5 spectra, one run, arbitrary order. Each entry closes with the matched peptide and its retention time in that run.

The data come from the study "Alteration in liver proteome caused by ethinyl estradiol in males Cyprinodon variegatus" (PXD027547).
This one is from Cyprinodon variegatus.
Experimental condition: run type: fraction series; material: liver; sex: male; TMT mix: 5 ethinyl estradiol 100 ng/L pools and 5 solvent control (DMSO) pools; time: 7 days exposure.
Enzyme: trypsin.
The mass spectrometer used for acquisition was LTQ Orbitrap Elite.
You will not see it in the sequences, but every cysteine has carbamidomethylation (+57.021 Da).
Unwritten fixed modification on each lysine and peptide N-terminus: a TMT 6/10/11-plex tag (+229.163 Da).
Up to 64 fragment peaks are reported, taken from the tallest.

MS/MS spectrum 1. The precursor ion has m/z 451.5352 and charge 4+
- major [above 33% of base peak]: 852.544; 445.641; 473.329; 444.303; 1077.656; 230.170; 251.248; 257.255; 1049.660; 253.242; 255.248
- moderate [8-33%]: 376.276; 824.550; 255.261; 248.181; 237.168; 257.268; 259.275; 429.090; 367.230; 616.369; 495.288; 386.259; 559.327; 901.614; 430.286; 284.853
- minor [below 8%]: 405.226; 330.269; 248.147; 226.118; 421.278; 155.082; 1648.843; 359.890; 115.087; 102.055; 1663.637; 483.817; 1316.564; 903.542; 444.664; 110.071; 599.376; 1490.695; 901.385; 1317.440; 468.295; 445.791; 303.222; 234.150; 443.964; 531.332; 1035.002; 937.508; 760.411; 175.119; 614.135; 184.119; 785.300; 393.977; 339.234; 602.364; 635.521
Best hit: HQKPQPGVPK
ID confidence: 99%
Explained peaks: 110.071 imm(H); 184.119 b1++; 230.170 tag ion; 237.168 y2++; 248.147 b2++; 284.853 b3+++; 339.234 a1; 359.890 b5+++; 367.230 b1; 376.276 y1; 473.329 y2; 495.288 b2; 616.369 b7++; 824.550 a3; 852.544 b3; 1049.660 a5; 1077.656 b5
Elution time: 48.2 minutes

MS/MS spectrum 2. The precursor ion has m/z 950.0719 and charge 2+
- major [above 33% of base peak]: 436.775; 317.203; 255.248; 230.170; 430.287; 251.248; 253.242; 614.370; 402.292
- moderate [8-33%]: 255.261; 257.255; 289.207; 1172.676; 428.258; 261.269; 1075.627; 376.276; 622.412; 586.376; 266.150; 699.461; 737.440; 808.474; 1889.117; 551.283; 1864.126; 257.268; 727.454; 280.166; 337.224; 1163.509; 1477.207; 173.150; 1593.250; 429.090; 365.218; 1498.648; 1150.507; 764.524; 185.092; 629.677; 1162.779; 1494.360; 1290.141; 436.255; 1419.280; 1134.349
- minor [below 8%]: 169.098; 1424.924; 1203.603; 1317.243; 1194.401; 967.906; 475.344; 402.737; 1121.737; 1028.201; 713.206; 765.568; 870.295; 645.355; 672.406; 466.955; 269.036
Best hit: SIPSLPPAVADFVK
ID confidence: 99%
Explained peaks: 230.170 tag ion; 266.150 internal-PPA; 289.207 a1; 317.203 b1; 365.218 internal-PPAV; 376.276 y1; 402.292 a2; 430.287 b2; 436.255 internal-PPAVA; 475.344 y2; 551.283 internal-PPAVAD; 586.376 a4; 614.370 b4; 622.412 y3; 699.461 a5; 727.454 b5; 737.440 y4; 808.474 y5; 1075.627 y8; 1172.676 y9
Elution time: 165.8 minutes

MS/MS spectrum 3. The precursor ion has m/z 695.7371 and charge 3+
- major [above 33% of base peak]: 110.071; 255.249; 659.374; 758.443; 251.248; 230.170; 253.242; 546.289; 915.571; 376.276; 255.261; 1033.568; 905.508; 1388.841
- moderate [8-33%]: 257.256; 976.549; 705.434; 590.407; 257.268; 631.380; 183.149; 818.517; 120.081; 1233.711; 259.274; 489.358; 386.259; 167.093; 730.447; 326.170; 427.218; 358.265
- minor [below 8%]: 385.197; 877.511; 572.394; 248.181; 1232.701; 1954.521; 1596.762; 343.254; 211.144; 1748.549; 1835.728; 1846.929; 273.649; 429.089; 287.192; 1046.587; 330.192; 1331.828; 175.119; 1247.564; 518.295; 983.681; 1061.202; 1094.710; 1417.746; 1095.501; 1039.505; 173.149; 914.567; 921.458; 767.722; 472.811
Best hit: GVCLVFAGHPLDTIK
ID confidence: 99%
Explained peaks: 110.071 imm(H); 120.081 imm(F); 183.149 internal-PL-CO; 211.144 internal-PL; 230.170 tag ion; 287.192 b1; 326.170 internal-PLD; 358.265 a2; 376.276 y1; 386.259 b2; 427.218 internal-PLDT; 489.358 y2; 518.295 a3; 546.289 b3; 572.394 y3-H2O; 590.407 y3; 631.380 a4; 659.374 b4; 705.434 y4; 730.447 a5; 758.443 b5; 818.517 y5; 877.511 a6; 905.508 b6; 915.571 y6; 976.549 b7; 1033.568 b8
Elution time: 132.9 minutes

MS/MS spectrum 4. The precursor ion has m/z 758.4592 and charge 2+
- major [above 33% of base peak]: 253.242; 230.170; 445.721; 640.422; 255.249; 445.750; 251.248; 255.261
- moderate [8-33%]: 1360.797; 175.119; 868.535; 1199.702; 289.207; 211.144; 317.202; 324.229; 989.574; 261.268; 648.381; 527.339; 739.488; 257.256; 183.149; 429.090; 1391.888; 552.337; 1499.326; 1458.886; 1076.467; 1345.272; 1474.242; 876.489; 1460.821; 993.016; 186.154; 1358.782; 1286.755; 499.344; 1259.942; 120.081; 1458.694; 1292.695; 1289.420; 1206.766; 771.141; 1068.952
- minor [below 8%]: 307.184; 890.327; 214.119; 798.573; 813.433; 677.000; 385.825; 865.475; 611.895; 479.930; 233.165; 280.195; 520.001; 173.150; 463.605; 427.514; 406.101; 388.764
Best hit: SPLLVEVNFLR
ID confidence: 99%
Explained peaks: 120.081 imm(F); 175.119 y1; 230.170 tag ion; 289.207 a1; 317.202 b1; 324.229 internal-PLL; 499.344 a3; 527.339 b3; 552.337 internal-PLLVE; 640.422 b4; 648.381 y5; 739.488 b5; 868.535 b6; 876.489 y7; 989.574 y8; 1199.702 y10
Elution time: 159.8 minutes

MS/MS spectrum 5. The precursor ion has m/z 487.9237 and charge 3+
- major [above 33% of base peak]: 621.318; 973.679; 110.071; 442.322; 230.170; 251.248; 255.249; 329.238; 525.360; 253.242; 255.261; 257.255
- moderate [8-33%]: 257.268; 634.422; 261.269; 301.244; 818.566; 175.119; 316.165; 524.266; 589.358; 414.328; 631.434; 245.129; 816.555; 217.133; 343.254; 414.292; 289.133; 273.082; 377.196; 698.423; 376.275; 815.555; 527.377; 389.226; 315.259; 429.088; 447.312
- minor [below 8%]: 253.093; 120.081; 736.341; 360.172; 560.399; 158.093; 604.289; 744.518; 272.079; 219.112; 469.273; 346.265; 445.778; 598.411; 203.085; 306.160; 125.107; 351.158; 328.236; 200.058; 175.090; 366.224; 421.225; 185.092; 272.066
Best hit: VIM(ox)HDPFAMR
ID confidence: 99%
Explained peaks: 110.071 imm(H); 120.081 imm(F); 158.093 y1-NH3; 175.119 y1; 230.170 tag ion; 289.133 y2-NH3; 301.244 a1; 306.160 y2; 316.165 internal-PFA; 329.238 b1; 360.172 y3-NH3; 377.196 y3; 414.328 a2; 421.225 b5++; 442.322 b2; 524.266 y4; 525.360 b3-CH4SO; 589.358 b3; 604.289 y5-NH3; 621.318 y5; 736.341 y6
Elution time: 91.0 minutes